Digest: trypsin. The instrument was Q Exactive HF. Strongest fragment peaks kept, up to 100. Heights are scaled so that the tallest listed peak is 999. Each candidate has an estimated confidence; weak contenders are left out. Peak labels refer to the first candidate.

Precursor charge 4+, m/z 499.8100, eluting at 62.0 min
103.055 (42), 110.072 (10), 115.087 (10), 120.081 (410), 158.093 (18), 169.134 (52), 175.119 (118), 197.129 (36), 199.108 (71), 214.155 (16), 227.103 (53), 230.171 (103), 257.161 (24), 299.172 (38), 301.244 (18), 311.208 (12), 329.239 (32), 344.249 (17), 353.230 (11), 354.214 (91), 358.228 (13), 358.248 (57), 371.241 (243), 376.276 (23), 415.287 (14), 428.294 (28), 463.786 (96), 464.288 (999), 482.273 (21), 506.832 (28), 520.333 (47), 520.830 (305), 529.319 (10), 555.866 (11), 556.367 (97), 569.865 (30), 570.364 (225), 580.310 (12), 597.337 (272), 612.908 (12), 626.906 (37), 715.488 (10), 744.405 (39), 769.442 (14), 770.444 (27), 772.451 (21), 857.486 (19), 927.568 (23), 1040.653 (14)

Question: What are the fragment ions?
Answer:
m/z 175.119: y1+ +R
m/z 371.241: y3+ +PV
m/z 597.337: y5+ +PE
m/z 299.172: y5++
m/z 744.405: y6+ +F
m/z 857.486: y7+ +L
m/z 358.228: b1+ +(tmt)-Q
m/z 715.488: b2+ +K(tmt)
m/z 358.248: b2++
m/z 927.568: b4+ +PD
m/z 464.288: b4++
m/z 1040.653: b5+ +I
m/z 520.830: b5++
m/z 570.364: b6++ +V
m/z 626.906: b7++ +L
m/z 158.093: y1-NH3+
m/z 257.161: y2-NH3+
m/z 353.230: y3-H2O+
m/z 354.214: y3-NH3+
m/z 482.273: y4-H2O+
m/z 580.310: y5-NH3+
m/z 169.134: internal-PV-CO
m/z 197.129: internal-PV
m/z 199.108: internal-PE-CO
m/z 227.103: internal-PE
m/z 120.081: imm F
m/z 230.171: cleaved tag

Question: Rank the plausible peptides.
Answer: (tmt)-QK(tmt)PDIVLFPEPVR
Chance of being right: 0.90

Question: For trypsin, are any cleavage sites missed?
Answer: It has none.